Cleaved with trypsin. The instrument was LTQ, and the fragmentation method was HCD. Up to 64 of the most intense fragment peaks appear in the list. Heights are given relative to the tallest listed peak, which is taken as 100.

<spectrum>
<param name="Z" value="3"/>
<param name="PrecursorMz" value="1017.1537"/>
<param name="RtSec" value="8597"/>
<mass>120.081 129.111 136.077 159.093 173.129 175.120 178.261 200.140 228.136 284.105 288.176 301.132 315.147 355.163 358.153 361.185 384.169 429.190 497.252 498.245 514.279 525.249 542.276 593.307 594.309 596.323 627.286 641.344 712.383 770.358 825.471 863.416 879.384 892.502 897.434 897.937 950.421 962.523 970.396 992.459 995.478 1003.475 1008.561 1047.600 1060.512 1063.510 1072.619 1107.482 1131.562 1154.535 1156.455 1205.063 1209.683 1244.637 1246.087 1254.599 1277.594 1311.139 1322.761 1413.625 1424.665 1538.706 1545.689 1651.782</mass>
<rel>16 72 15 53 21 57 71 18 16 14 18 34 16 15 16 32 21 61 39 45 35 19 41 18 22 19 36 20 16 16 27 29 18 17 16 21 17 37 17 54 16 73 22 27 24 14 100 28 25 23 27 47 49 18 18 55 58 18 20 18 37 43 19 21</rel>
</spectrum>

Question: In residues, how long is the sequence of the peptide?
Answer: Residues: 28.

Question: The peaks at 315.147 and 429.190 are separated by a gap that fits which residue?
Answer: The gap equals 114.043 and corresponds to asparagine (N), which has a residue mass of 114.043.

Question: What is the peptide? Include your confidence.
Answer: AGWNIVTTSNPDAALNFGLDEHVEHGER
Confidence: 0.99

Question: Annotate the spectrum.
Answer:
y1 175.12
y3 361.19
y4 498.25
y5 627.29
y7 863.42
y8 992.46
y9 1107.48
y11 1277.59
y12 1424.67
y13 1538.71
y14 1651.78
y16(2+) 897.43
y18(2+) 1003.48
y21(2+) 1154.54
y22(2+) 1205.06
y23(2+) 1254.60
y24(2+) 1311.14
b3 315.15
b4 429.19
b5 542.28
b6 641.34
y23-17(2+) 1246.09
b5-17 525.25
a5 514.28
int(NI-28) 200.14
int(NI) 228.14
int(WN) 301.13
int(PDAA) 355.16
int(GWN) 358.15
immonium F 120.08
immonium W 159.09
y16(2+) M+1 897.94

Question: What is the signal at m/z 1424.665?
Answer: The annotation at m/z 1424.665 is y12, which stands for the last 12 residues (FGLDEHVEHGER), charge 1+.

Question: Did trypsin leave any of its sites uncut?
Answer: There are none.

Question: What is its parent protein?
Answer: Nitrilotriacetate monooxygenase protein, component A (ntaA, Q2K248), residues 126 to 153.